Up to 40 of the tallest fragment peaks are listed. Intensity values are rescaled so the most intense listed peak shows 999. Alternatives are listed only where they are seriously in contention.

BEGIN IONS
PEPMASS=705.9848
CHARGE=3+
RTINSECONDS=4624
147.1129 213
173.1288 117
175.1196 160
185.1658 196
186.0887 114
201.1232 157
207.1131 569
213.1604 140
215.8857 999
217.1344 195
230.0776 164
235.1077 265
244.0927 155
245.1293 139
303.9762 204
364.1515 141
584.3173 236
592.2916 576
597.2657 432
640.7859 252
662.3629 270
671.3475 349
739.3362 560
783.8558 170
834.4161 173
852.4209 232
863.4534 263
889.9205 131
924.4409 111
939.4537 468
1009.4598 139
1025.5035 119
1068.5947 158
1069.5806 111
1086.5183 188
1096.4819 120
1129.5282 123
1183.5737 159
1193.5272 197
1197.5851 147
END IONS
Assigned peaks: y1 at 175.1196 | y4 at 584.3173 | y5 at 671.3475 | y6 at 834.4161 | y8 at 1096.4819 | y9 at 1193.5272 | y9^2 at 597.2657 | y10^2 at 640.7859 | b2 at 235.1077 | b3 at 364.1515 | y9-CH4SO at 1129.5282 | a2 at 207.1131
Proposed peptide: SFESTVGQSPDM(+15.99)YSYVFR
Posterior probability: 99%
Formula: C94H134N22O32S
Calculated monoisotopic mass: 2114.9255 Da
Matched intensity: 31%
Protein: Cation-dependent mannose-6-phosphate receptor (M6PR, P11456)
Organism: Bos taurus

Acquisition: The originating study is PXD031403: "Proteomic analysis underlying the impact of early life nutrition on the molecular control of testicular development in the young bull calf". The analysed material came from Bos taurus. Recorded for this sample: material: testes parenchyma. For digestion, trypsin was used. Data were collected with HCD fragmentation on Q Exactive.